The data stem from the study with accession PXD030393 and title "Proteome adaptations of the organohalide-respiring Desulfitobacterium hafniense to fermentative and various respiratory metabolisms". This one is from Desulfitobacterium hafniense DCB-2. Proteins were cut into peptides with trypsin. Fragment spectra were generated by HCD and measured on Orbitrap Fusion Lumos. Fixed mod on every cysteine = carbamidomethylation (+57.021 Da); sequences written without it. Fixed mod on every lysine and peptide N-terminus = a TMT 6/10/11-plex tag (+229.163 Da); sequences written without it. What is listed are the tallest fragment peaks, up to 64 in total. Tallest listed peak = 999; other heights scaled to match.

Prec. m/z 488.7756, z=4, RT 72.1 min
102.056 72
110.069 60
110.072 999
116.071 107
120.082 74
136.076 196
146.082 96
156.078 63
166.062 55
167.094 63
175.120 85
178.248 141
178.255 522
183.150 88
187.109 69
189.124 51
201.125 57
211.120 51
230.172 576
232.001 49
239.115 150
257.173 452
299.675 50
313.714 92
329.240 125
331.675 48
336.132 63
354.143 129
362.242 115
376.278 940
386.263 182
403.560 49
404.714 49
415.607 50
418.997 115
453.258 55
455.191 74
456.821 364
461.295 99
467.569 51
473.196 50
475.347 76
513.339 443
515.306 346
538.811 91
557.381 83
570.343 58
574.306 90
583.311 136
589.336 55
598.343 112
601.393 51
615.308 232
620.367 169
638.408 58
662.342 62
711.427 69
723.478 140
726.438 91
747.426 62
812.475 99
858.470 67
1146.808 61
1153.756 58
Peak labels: 376.278: y(1) +K; 513.339: y(2) +H; 257.173: y(2)^2; 313.714: y(3)^2 +L; 723.478: y(4) +P; 362.242: y(4)^2; 538.811: y(7)^2 +HTD; 589.336: y(8)^2 +T; 329.240: b(1) +V; 386.263: b(2) +G; 515.306: b(3) +E; 662.342: b(4) +M[Oxidation]; 615.308: b(9)^2; 598.343: b(4)-CH4SO; 711.427: b(5)-CH4SO; 812.475: b(6)-CH4SO; 858.470: b(6)-H2O; 211.120: TH-CO internal; 239.115: TH internal; 336.132: HTD-H2O internal; 354.143: HTD internal; 455.191: THTD internal; 102.056: Imm-E; 110.072: Imm-H; 230.172: cleaved tag
Best match: VGEM[Oxidation]LTHTDPLHK (confidence 0.99)
Modified residues: oxidation on M4
Molecular formula: C80[13C]8H144N20[15N]2O25S
Calculated monoisotopic mass: 1951.0603 Da
Intensity explained: 60%
From protein: ATP-dependent zinc metalloprotease FtsH (ftsH, B8FZD0)
Taxon: Desulfitobacterium hafniense
Neutral mass: 1951.073 Da
Termini: one end was not made by the enzyme
Order not shown by the fragments: H7-D9